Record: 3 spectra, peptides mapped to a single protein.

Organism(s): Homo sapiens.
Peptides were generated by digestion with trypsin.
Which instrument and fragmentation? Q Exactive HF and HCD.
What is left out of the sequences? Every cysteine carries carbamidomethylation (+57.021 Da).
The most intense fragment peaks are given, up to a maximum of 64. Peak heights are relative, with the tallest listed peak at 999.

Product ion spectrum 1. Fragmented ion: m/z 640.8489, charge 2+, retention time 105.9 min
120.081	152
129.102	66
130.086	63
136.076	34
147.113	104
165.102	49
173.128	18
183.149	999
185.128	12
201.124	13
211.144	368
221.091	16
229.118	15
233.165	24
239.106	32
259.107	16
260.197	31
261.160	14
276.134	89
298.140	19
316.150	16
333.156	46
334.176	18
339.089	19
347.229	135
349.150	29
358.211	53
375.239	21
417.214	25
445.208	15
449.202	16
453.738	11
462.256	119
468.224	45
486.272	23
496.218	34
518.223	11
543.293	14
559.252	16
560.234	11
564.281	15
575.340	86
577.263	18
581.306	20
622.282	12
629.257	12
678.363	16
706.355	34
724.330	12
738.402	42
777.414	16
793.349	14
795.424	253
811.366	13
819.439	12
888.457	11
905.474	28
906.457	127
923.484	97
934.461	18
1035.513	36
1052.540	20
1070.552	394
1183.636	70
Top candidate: PIFQGYIDSLK
ID confidence: high, 99%
Identified fragments:
120.081	imm. F
129.102	y1-18
130.086	y1-17
136.076	imm. Y
147.113	y1
173.128	internal-SL-28
183.149	a2
201.124	internal-SL
211.144	b2
221.091	internal-GY
229.118	internal-ID
233.165	internal-IF-28
260.197	y2
261.160	internal-IF
276.134	internal-FQ
298.140	internal-IDS-18
316.150	internal-IDS
333.156	internal-FQG
334.176	internal-GYI
347.229	y3
349.150	internal-QGY
358.211	b3
449.202	internal-GYID
462.256	y4
486.272	b4
496.218	internal-FQGY
543.293	b5
575.340	y5
678.363	a6
706.355	b6
738.402	y6
777.414	y7-18
795.424	y7
819.439	b7
905.474	y8-18
906.457	y8-17
923.484	y8
934.461	b8
1052.540	y9-18
1070.552	y9
1183.636	y10

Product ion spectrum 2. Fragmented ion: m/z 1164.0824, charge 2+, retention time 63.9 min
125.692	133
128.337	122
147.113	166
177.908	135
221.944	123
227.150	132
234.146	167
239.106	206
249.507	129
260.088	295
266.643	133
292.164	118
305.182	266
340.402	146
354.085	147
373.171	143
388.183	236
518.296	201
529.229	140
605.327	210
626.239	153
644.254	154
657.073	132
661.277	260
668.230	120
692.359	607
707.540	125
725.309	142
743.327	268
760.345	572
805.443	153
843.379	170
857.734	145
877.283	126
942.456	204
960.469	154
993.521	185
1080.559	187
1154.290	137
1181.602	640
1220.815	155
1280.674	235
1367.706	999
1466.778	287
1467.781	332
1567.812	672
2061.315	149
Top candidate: SGDLSSNVTVSVTSSTISSNVASK
ID confidence: high, 99%
Identified fragments:
147.113	y1
234.146	y2
260.088	b3
305.182	y3
373.171	b4
388.183	internal-SSNV
518.296	y5
529.229	b6-18
605.327	y6
644.254	b7-17
661.277	b7
692.359	y7
743.327	b8-17
760.345	b8
805.443	y8
843.379	b9-18
942.456	b10-18
960.469	b10
993.521	y10
1080.559	y11
1181.602	y12
1280.674	y13
1367.706	y14
1466.778	y15
1467.781	y15+i
1567.812	y16

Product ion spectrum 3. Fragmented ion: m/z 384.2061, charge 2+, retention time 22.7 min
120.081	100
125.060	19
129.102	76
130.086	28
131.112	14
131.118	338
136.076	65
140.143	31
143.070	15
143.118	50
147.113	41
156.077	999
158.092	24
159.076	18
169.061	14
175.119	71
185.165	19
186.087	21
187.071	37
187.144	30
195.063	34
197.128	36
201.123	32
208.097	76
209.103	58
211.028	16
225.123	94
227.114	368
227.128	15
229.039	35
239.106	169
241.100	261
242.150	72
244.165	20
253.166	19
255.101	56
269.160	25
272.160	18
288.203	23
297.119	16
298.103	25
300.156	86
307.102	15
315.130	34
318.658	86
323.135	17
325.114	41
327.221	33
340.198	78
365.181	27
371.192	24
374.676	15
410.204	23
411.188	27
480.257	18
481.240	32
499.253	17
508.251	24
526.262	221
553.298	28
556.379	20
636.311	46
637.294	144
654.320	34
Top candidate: LQGEIAH
ID confidence: high, 98%
Identified fragments:
156.077	y1
158.092	internal-QG-28
159.076	internal-GE-28
169.061	internal-GE-18
186.087	internal-QG
187.071	internal-GE
209.103	y2-18
225.123	b2-17
227.114	y2
242.150	b2
297.119	internal-QGE-18
300.156	internal-GEI
315.130	internal-QGE
318.658	y6-18(2+)
340.198	y3
371.192	internal-GEIA
410.204	b4-18
411.188	b4-17
508.251	y5-18
526.262	y5
636.311	y6-18
637.294	y6-17
654.320	y6

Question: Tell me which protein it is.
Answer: Keratin, type II cytoskeletal 2 epidermal (KRT2, P35908).

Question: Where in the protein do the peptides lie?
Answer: PIFQGYIDSLK (227-237), LQGEIAH (406-412), SGDLSSNVTVSVTSSTISSNVASK (492-515).

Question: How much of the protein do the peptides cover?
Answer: The protein has 639 residues and they cover 42 of them (7%).